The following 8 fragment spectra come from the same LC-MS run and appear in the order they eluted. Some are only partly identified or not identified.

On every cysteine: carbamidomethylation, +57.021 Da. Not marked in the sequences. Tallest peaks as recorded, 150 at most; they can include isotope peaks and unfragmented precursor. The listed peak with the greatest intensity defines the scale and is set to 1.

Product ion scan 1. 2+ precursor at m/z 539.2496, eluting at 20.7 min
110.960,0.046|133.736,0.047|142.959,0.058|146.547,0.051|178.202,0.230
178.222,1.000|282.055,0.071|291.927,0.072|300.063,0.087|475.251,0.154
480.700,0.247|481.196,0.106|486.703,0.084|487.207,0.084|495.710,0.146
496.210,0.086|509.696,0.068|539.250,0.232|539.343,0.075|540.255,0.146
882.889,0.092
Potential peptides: unidentified

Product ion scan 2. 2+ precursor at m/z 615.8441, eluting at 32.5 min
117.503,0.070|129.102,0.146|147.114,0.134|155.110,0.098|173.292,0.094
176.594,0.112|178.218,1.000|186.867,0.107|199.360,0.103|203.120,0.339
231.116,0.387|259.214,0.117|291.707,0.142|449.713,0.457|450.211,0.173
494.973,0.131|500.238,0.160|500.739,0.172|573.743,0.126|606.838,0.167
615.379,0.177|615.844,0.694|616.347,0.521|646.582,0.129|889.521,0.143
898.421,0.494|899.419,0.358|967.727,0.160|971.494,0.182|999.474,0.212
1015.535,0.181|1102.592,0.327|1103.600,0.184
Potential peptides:
1. KSNQQNLGTIK, probability 0.85
Ions assigned: y1-H2O = 129.102, y1 = 147.114, p-H2O++ = 606.838, p++ = 615.844, p++ 13C = 616.347, b9 = 971.494, y9 = 1015.535, y10 = 1102.592, y10 13C = 1103.600

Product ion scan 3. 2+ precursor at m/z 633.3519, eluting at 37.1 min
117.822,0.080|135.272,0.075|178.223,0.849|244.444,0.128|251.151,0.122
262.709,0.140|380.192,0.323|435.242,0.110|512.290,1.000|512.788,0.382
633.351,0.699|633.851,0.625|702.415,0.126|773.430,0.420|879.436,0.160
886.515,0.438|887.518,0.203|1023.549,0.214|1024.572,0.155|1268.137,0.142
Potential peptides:
1. LHEILQK[GG]DR, probability 0.60
Ions assigned: b2 = 251.151, b3 = 380.192, y6-NH3++ = 435.242, p++ = 633.351, p++ 13C = 633.851, y5 = 773.430, y6 = 886.515, y6 13C = 887.518

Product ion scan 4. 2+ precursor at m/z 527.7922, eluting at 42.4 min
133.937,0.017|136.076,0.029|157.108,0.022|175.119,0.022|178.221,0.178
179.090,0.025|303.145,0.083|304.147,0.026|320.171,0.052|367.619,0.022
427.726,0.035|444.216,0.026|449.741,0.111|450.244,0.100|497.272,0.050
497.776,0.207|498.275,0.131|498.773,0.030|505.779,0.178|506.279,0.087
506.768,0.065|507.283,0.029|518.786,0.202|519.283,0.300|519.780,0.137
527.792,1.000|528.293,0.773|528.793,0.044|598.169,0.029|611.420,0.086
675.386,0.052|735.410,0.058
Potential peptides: unidentified

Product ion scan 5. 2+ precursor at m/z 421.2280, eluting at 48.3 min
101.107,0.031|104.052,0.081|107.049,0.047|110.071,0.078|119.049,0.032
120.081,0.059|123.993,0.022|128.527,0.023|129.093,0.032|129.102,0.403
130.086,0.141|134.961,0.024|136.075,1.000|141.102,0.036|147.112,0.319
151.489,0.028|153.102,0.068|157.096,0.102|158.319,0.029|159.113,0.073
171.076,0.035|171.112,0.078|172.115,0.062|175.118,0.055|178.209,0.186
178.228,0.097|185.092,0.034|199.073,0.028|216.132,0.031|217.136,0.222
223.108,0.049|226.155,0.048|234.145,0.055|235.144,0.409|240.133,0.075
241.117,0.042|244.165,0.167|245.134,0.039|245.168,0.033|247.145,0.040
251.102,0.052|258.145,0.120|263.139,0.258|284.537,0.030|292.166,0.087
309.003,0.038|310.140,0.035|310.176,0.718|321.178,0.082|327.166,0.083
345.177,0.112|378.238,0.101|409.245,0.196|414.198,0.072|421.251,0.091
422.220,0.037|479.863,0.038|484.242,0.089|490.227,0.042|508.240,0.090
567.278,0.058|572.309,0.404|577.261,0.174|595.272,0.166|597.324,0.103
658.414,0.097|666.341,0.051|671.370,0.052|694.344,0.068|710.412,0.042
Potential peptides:
1. MLIYSSK, probability 0.45
2. MLLYSSK, probability 0.45
Mass alone cannot separate the I and L versions.
Ions assigned (top candidate): immonium K = 101.107, immonium M = 104.052, y1-H2O = 129.102, y1-NH3 = 130.086, immonium Y = 136.075, y1 = 147.112, y2-H2O = 216.132, a2 = 217.136, y2 = 234.145, b2 = 245.134, y3 = 321.178, y4 = 484.242, y5 = 597.324, y6 = 710.412

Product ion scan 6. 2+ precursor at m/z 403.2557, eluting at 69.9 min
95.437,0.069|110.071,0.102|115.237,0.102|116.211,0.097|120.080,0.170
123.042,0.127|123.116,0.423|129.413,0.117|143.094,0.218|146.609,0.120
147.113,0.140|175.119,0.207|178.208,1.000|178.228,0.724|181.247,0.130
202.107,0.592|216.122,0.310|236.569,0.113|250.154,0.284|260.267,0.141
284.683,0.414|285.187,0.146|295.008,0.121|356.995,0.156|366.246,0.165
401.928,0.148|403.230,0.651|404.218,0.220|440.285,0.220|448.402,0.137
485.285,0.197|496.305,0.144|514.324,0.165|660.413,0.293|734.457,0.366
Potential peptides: none found

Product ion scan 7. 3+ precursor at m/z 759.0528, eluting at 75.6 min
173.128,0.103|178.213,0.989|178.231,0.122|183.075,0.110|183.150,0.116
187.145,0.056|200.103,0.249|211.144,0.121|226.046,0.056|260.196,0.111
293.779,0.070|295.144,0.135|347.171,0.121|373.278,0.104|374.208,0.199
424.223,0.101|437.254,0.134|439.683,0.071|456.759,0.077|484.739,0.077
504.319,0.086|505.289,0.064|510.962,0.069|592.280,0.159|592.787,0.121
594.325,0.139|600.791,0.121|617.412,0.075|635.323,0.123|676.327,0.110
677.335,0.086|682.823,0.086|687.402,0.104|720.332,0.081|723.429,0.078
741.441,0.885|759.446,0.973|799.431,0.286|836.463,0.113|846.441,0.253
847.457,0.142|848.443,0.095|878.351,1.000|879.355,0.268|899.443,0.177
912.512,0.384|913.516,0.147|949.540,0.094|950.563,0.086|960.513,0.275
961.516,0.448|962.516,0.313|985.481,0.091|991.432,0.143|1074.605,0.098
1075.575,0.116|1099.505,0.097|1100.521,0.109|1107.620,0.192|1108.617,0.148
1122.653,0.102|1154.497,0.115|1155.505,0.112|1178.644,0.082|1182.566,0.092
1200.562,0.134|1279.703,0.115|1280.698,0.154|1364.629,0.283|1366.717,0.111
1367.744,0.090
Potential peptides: not identified

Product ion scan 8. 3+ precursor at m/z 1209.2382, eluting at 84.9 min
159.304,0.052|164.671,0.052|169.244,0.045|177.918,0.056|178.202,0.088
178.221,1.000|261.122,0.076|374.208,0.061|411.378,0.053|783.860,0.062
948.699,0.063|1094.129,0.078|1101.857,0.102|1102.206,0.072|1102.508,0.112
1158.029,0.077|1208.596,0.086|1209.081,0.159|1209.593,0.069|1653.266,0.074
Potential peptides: unassigned

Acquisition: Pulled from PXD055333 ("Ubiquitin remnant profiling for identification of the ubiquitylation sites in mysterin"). The biological source of the sample is Homo sapiens. Recorded for this sample: strain: HEK293T; material: cells; genotype: mysterin RZ finger mutant (H4509A) overexpression; extract: K-ε-GG ubiquitin remnant peptide enrichment. The sample was digested using trypsin. Acquired on Orbitrap Fusion Lumos with HCD.